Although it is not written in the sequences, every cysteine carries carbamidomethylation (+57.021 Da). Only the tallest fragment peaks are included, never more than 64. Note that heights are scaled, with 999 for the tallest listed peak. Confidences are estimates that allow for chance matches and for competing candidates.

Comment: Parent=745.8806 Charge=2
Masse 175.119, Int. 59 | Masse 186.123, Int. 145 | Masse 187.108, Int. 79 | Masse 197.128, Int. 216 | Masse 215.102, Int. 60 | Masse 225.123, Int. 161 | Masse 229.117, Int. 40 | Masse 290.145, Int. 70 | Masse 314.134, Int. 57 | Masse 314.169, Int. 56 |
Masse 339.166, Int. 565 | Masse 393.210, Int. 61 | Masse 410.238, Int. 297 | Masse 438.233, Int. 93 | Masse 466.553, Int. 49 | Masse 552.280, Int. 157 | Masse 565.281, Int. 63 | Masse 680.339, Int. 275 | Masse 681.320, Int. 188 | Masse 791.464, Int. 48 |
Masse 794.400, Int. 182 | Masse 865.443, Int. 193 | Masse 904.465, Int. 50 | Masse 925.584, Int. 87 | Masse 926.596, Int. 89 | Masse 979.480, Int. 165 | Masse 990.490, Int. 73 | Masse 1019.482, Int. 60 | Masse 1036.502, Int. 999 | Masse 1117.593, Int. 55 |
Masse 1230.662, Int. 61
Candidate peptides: {"QINVGNALEYVS(+27.99)R": "90%"}
Formula: C64H103N19O22; Calculated monoisotopic mass: 1489.7525 Da; Explained intensity: 71%; Bonds covered: 8 of 12; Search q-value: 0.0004; Protein: Collagen alpha-3(VI) chain (COL6A3, P12111); Protein's organism: Homo sapiens; Observed mass: 1489.747 Da
Peaks accounted for:
* 175.119 = y1
* 290.145 = y2
* 552.280 = y4
* 681.320 = y5
* 794.400 = y6
* 865.443 = y7
* 979.480 = y8
* 1036.502 = y9
* 1019.482 = y9-NH3
* 225.123 = b2-NH3
* 339.166 = b3-NH3
* 438.233 = b4-NH3
* 680.339 = b7-NH3
* 187.108 = internal VS(+27.99)-CO
* 215.102 = internal VS(+27.99)
* 314.169 = internal ALE

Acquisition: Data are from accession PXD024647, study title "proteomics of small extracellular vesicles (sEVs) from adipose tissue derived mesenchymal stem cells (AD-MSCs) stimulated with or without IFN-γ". The sample was taken from Homo sapiens. Sample conditions: strain: adipose tissue-derived mesenchymal stem cells (passage 4); material: small extracellular vesicles from culture supernatant; treatment: none (control); medium: serum-free advanced DMEM with GlutaMAX; time: 48 h conditioning; extract: ultracentrifugation-enriched small extracellular vesicles, tryptic digest. Digested with trypsin. For these measurements the instrument was Q Exactive HF.